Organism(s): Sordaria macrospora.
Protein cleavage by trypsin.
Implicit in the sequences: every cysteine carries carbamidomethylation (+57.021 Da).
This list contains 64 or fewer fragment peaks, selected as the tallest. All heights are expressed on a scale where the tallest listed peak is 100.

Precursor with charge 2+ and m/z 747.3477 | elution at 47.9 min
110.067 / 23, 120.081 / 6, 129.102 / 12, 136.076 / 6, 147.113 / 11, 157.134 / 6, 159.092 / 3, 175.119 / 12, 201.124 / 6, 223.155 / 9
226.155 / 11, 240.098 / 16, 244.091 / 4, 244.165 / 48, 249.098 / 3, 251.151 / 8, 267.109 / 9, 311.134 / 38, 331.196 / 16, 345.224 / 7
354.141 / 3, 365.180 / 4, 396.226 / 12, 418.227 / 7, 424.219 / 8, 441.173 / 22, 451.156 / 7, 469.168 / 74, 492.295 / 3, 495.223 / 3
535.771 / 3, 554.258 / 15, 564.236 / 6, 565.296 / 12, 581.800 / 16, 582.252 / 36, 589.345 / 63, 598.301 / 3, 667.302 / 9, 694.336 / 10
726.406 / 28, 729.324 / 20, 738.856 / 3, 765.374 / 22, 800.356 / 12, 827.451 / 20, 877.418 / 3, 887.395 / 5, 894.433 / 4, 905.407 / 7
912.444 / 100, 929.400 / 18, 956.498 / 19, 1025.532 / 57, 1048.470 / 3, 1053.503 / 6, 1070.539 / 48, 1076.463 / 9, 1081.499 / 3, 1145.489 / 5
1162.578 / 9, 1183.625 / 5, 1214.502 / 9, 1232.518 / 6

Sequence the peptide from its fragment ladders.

Since the precursor at m/z 747.3477 has charge 2+, its neutral mass is 1492.681 Da.

y ladder, read from the C-terminal end, beginning with water plus a proton (19.018):
y1 147.113: +128.095 = K
y2 244.165: +97.052 = P
y3 331.196: +87.031 = S
y4 418.227: +87.031 = S
y5 565.296: +147.069 = F
y6 694.336: +129.040 = E
y7 765.374: +71.038 = A
y8 912.444: +147.070 = F
y9 1025.532: +113.088 = L/I
y10 1162.578: +137.046 = H
The last y ion falls 331.11 short of MH+, which corresponds to an unread stretch

The b ions, taken from the N-terminus, build up from a proton (1.007):
b(n) 469.168: +468.161 = an unread stretch
b(n) 582.252: +113.084 = L/I
b(n) 729.324: +147.072 = F
b(n) 800.356: +71.032 = A
b(n) 929.400: +129.044 = E
b(n) 1076.463: +147.063 = F

Partial sequence: [331.11 Da]HLFAEFSSPK. I and L are not distinguished.

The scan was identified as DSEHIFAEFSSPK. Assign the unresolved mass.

DSE accounts for the 331.11 gap (calc. 331.102).
The peptide's calculated mass is 1492.683 Da.

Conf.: confident, 99%
Identified fragments: 912.444 y8, 469.168 b4, 1025.532 y9, 244.165 y2, 582.252 b5, 441.173 a4, 765.374 y7, 729.324 b6, 929.400 b8, 581.800 y10(2+), 331.196 y3, 554.258 a5, 129.102 y1-H2O, 800.356 b7, 565.296 y5, 226.155 y2-H2O, 147.113 y1, 694.336 y6, 267.109 int EH, 1076.463 b9, 1162.578 y10, 223.155 int HI-CO, 251.151 int HI, 418.227 y4, 451.156 b4-H2O, 1232.518 b11-H2O, 120.081 immonium F, 564.236 b5-H2O, 1145.489 b10-H2O, 894.433 y8-H2O, 1048.470 a9, 249.098 int EH-H2O, 495.223 int FAEF, 354.141 int SEH